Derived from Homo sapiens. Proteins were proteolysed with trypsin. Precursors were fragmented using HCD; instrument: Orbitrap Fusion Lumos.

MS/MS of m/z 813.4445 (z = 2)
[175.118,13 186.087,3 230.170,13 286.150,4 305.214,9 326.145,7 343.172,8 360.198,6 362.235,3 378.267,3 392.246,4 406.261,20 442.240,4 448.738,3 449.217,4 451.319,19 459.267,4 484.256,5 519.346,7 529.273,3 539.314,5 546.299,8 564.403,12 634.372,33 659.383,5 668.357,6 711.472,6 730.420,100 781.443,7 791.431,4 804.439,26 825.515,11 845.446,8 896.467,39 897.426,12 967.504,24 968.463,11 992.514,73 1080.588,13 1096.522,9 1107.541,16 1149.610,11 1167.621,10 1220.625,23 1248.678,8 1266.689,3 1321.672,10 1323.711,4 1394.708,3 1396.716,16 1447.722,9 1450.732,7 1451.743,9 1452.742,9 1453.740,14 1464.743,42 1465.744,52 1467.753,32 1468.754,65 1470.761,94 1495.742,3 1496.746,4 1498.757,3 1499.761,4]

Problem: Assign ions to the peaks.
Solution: 175.118 -> y_1 | 360.198 -> y_3 | 459.267 -> y_4 | 546.299 -> y_5 | 659.383 -> y_6 | 730.420 -> y_7 | 845.446 -> y_8 | 992.514 -> y_9 | 1107.541 -> y_10 | 1220.625 -> y_11 | 406.261 -> b_1 | 519.346 -> b_2 | 634.372 -> b_3 | 781.443 -> b_4 | 896.467 -> b_5 | 967.504 -> b_6 | 1080.588 -> b_7 | 1167.621 -> b_8 | 1266.689 -> b_9 | 1323.711 -> b_10 | 286.150 -> y_2-NH3 | 343.172 -> y_3-NH3 | 442.240 -> y_4-NH3 | 529.273 -> y_5-NH3 | 1149.610 -> b_8-H2O | 1248.678 -> b_9-H2O | 378.267 -> a_1 | 804.439 -> prec-H2O 2+ | 186.087 -> GQ internal | 305.214 -> tag ion

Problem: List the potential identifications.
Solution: (+304.21)-TLDFDALSVGQR
Posterior probability: 0.99
Other possibilities: none

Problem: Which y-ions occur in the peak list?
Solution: y1, y3, y4, y5, y6, y7, y8, y9, y10 and y11.

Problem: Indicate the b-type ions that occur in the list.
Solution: b1, b2, b3, b4, b5, b6, b7, b8, b9 and b10.

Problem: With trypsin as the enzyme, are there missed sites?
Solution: No site was missed.